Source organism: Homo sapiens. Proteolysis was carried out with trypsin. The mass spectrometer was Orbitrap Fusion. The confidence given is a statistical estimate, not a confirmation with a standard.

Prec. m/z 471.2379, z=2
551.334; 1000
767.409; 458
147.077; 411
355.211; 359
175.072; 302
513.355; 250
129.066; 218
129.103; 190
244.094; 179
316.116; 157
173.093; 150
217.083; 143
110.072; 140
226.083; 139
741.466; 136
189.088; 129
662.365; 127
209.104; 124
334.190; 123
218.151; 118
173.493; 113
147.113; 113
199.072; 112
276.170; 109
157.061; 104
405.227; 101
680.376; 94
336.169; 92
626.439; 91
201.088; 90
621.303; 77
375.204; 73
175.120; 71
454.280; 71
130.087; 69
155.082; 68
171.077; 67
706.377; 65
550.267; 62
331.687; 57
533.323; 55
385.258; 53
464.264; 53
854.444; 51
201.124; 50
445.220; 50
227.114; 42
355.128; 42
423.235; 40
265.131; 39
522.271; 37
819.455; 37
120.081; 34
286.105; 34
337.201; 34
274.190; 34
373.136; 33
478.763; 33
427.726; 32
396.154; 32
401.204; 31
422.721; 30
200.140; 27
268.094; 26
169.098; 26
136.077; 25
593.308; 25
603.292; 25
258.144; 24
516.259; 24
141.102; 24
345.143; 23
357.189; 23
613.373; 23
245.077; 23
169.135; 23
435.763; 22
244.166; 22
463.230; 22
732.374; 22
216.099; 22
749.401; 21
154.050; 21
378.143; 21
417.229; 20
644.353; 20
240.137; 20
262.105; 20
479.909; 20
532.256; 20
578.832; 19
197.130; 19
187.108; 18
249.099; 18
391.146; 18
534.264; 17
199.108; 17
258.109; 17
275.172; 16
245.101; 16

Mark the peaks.
147.113  y1 +K
218.151  y2 +A
355.211  y3 +H
454.280  y4 +V
551.334  y5 +P
276.170  y5++
680.376  y6 +E
767.409  y7 +S
854.444  y8 +S
427.726  y8++
175.072  b2 +SS
262.105  b3 +S
391.146  b4 +E
129.103  y1-H2O
130.087  y1-NH3
200.140  y2-H2O
201.124  y2-NH3
337.201  y3-H2O
662.365  y6-H2O
331.687  y6-H2O++
749.401  y7-H2O
375.204  y7-H2O++
157.061  b2-H2O
244.094  b3-H2O
373.136  b4-H2O
147.077  a2
169.135  int(PV-CO)
189.088  int(SE-CO)
197.130  int(PV)
199.072  int(SE-H2O)
209.104  int(HA)
217.083  int(SE)
334.190  int(PVH)
405.227  int(PVHA)
463.230  int(EPVH)
110.072  H immonium

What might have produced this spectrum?
1) SSSEPVHAK (high, 99%)